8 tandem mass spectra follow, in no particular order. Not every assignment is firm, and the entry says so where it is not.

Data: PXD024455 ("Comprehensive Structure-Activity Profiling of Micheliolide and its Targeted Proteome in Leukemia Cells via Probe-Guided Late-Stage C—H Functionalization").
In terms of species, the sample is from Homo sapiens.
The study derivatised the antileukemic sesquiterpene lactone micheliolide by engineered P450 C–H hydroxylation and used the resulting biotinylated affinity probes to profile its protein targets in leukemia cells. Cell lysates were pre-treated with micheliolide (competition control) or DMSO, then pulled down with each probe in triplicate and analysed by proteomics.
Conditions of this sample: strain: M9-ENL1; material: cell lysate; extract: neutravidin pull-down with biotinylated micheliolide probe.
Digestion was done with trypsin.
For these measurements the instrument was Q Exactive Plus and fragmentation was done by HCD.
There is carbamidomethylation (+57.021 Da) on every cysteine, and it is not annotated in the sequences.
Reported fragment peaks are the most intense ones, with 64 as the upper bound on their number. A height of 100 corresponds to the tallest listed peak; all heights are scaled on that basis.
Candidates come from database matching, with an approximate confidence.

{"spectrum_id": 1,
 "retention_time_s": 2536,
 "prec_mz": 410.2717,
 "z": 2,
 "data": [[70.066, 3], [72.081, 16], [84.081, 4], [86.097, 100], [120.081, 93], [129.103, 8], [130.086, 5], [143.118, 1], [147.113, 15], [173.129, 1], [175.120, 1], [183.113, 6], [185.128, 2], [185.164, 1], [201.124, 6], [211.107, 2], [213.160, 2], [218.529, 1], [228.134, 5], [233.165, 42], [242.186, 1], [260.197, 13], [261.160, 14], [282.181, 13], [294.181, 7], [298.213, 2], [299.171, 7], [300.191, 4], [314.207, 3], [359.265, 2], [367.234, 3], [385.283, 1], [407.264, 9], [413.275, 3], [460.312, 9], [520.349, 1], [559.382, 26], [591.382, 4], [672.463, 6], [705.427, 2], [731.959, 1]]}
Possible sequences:
- FLVTVIK - very likely
PTMs: none | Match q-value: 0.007 | Protein: Exportin-1 (XPO1, O14980) | Position in protein: 516-522 | Organism: Homo sapiens | Precursor neutral mass: 818.529 Da
Assigned peaks: y(1) +K = 147.113 | y(2) +I = 260.197 | y(3) +V = 359.265 | y(4) +T = 460.312 | y(5) +V = 559.382 | y(6) +L = 672.463 | b(2) +FL = 261.160 | y(1)-H2O = 129.103 | y(1)-NH3 = 130.086 | y(2)-H2O = 242.186 | a(2) = 233.165 | internal-VT-CO = 173.129 | internal-VT-H2O = 183.113 | internal-LV-CO = 185.164 | internal-VT = 201.124 | internal-LV = 213.160 | internal-VTV-H2O = 282.181 | internal-VTV = 300.191 | internal-LVT = 314.207 | internal-LVTV = 413.275 | Imm-V = 72.081 | Imm-K-NH3 = 84.081 | Imm-L/I = 86.097 | Imm-F = 120.081

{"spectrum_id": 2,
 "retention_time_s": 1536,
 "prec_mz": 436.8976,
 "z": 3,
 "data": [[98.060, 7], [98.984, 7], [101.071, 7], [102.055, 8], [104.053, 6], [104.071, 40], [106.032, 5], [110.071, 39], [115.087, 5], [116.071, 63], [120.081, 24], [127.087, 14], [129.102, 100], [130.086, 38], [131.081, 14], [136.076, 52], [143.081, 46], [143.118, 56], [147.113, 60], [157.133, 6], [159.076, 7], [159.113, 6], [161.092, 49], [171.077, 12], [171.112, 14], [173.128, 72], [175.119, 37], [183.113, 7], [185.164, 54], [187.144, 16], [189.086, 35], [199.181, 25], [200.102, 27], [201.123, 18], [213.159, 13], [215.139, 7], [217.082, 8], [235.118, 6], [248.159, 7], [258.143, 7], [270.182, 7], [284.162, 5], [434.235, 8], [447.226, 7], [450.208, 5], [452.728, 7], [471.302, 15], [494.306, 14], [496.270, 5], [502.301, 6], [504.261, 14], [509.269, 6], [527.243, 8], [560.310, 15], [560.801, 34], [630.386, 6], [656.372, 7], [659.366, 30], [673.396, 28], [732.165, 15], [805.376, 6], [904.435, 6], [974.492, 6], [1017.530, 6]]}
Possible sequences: none found
Precursor neutral mass: 1307.671 Da

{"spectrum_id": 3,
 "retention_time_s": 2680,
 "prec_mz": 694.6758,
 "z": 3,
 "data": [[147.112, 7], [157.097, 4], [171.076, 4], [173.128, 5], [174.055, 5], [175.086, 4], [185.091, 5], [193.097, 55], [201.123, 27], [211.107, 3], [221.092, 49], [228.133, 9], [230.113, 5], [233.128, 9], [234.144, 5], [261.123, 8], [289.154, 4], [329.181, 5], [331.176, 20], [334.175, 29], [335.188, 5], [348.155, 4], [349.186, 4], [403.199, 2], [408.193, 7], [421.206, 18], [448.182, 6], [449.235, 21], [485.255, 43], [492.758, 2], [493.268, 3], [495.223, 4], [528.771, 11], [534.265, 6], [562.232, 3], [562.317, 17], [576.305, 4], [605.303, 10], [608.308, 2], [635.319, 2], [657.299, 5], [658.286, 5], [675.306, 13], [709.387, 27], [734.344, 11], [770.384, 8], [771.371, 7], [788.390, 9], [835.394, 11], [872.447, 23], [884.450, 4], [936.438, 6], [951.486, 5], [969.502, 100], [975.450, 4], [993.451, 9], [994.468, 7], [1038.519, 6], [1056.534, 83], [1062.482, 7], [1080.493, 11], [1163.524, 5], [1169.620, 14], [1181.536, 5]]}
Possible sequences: unidentified
Precursor neutral mass: 2081.006 Da

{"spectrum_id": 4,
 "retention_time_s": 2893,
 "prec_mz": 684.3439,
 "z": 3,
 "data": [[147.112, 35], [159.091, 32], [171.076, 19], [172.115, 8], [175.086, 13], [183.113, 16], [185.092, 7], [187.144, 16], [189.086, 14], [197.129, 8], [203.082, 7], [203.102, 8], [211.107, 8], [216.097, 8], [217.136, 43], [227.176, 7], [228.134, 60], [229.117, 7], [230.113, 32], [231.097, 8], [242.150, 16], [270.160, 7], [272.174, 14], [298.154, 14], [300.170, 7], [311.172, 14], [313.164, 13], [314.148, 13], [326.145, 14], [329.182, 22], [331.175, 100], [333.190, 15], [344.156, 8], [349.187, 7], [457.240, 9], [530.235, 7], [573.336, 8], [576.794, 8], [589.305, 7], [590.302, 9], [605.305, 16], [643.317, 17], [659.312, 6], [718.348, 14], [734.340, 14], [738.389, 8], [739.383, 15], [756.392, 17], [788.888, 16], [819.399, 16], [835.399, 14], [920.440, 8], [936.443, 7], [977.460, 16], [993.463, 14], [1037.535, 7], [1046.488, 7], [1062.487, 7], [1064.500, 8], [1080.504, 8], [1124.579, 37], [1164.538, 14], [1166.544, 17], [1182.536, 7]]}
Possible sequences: unassigned
Precursor neutral mass: 2050.010 Da

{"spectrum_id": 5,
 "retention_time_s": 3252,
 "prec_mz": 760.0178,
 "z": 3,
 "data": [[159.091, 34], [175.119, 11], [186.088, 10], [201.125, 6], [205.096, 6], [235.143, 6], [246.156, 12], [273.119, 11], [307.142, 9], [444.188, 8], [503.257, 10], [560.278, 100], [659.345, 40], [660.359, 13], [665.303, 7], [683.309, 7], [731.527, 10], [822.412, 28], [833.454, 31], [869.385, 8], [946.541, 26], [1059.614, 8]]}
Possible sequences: unidentified
Precursor neutral mass: 2277.032 Da

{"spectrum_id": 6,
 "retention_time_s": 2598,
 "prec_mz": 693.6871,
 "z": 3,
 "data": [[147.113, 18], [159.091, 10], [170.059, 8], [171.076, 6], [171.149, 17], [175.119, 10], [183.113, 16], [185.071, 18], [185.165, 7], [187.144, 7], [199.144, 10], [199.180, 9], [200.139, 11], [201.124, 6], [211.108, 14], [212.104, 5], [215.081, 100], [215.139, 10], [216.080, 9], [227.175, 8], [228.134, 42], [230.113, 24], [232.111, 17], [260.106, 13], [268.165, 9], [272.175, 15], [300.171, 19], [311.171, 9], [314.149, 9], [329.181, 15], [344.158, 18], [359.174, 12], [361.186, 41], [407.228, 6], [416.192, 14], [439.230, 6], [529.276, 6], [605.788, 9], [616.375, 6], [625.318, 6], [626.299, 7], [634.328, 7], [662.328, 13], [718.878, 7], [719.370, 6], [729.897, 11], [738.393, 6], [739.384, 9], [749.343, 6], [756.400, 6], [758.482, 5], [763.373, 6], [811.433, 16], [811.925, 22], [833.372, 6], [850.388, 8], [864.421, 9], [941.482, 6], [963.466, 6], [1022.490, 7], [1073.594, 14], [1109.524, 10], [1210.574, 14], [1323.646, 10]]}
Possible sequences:
- (pyro)-QSLAQAAAQEAGTLLDAGQPR - very likely
PTMs: cyclisation to pyroglutamate on the N-terminus | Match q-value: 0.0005 | Protein: Tetratricopeptide repeat protein 34 (TTC34, A8MYJ7) | Position in protein: 387-407 | Organism: Homo sapiens | Precursor neutral mass: 2078.039 Da
Assigned peaks: y(1) +R = 175.119 | y(2) +P = 272.175 | y(7) = 756.400 | b(12) = 1109.524 | b(13) +T = 1210.574 | b(14) +L = 1323.646 | y(7)-H2O = 738.393 | a(2) = 171.076

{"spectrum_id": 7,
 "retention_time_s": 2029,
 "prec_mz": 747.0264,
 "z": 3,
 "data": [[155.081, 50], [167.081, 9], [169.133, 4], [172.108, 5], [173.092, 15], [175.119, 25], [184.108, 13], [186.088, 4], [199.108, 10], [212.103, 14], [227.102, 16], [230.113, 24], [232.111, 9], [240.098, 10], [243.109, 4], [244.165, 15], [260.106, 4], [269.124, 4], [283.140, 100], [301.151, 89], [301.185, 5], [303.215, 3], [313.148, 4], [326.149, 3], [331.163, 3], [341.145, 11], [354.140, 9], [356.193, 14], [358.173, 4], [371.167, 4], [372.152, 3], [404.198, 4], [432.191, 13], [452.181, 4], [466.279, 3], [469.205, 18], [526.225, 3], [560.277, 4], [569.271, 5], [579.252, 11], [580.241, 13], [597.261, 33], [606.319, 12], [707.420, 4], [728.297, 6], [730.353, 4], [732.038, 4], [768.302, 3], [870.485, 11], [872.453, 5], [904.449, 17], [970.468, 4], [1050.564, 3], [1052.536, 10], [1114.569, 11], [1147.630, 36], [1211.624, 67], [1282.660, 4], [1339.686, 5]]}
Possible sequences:
- ATQMPEGGQGAPPM(ox)YQLYKR - near certain
PTMs: oxidation on M14 | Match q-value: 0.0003 | Protein: DNA-dependent protein kinase catalytic subunit (PRKDC, P78527) | Position in protein: 945-964 | Organism: Homo sapiens | Precursor neutral mass: 2238.057 Da
Assigned peaks: y(1) +R = 175.119 | y(2) +K = 303.215 | y(3) +Y = 466.279 | y(5) +QL = 707.420 | y(6) +Y = 870.485 | y(8) +PM(ox) = 1114.569 | y(9) +P = 1211.624 | y(9)^2 = 606.319 | y(10) +A = 1282.660 | y(11) +G = 1339.686 | y(16)^2 = 904.449 | b(2) +AT = 173.092 | b(3) +Q = 301.151 | b(4) +M = 432.191 | y(9)-CH4SO = 1147.630 | b(2)-H2O = 155.081 | b(3)-H2O = 283.140 | a(4) = 404.198 | internal-GQ = 186.088 | internal-PE-CO = 199.108 | internal-TQ-H2O = 212.103 | internal-PE = 227.102 | internal-TQ = 230.113 | internal-QM-CO = 232.111 | internal-GGQ = 243.109 | internal-QM = 260.106 | internal-PEGG = 341.145 | internal-EGGQ = 372.152 | internal-PEGGQ = 469.205 | internal-PEGGQG = 526.225

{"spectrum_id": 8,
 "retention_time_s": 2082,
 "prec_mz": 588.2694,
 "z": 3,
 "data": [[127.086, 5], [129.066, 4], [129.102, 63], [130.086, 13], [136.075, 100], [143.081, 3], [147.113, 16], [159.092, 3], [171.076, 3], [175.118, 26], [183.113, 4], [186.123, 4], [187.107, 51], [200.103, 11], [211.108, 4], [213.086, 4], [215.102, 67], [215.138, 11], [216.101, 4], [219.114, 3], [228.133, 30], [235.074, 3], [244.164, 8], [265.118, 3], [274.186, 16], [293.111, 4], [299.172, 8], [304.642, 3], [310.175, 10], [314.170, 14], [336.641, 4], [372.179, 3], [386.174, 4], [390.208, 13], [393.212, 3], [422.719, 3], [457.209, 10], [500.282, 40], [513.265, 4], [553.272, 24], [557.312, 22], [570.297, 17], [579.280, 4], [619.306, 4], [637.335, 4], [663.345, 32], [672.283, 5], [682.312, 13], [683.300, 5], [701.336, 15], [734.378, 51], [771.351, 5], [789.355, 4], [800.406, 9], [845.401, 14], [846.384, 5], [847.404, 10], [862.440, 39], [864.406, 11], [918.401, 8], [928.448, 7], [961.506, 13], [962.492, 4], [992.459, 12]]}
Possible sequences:
- M(ox)SGKHDVGAYMLM(ox)YK - near certain
PTMs: oxidation on M1 and oxidation on M13 | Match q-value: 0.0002 | Protein: DNA-dependent protein kinase catalytic subunit (PRKDC, P78527) | Position in protein: 3846-3860 | Organism: Homo sapiens | Precursor neutral mass: 1761.786 Da
Assigned peaks: y(1) +K = 147.113 | y(2) +Y = 310.175 | y(3) +M(ox) = 457.209 | y(4) +L = 570.297 | y(5) +M = 701.336 | y(6) +Y = 864.406 | y(8) +GA = 992.459 | b(2) +M(ox)S = 235.074 | b(6) = 672.283 | b(6)^2 = 336.641 | b(7) +V = 771.351 | b(7)^2 = 386.174 | y(1)-H2O = 129.102 | y(1)-NH3 = 130.086 | y(3)-CH4SO = 393.212 | y(4)-NH3 = 553.272 | y(5)-CH4SO = 637.335 | y(6)-CH4SO = 800.406 | y(7)-NH3 = 918.401 | b(2)-CH4SO = 171.076 | internal-VGA = 228.133 | Imm-Y = 136.075